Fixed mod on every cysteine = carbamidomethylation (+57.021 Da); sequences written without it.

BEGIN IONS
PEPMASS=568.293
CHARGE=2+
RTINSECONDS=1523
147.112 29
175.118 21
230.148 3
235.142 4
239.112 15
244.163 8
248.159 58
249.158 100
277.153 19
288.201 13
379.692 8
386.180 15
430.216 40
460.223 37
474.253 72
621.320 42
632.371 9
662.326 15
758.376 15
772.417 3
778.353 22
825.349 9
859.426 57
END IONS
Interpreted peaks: 147.112 [y1], 248.159 [y2], 474.253 [y4], 621.320 [y5], 758.376 [y6], 379.692 [y6++], 859.426 [y7], 430.216 [y7++], 277.153 [b2], 662.326 [b5], 230.148 [y2-H2O], 249.158 [a2], 239.112 [int(TH)], 386.180 [int(THF)]
Sequence: YITHFPETK [99%]
Chemical formula: C54H78N12O15
Monoisotopic mass: 1134.5710 Da
Matched intensity: 80%
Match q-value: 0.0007

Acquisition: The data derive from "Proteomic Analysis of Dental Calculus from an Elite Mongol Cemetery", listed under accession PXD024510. Recorded for this sample: organism: Homo sapiens; material: dental calculus (archaeological); extract: SP3 protein extraction, trypsin digest. Peptides were produced with trypsin as the protease. The spectra were recorded on Q Exactive.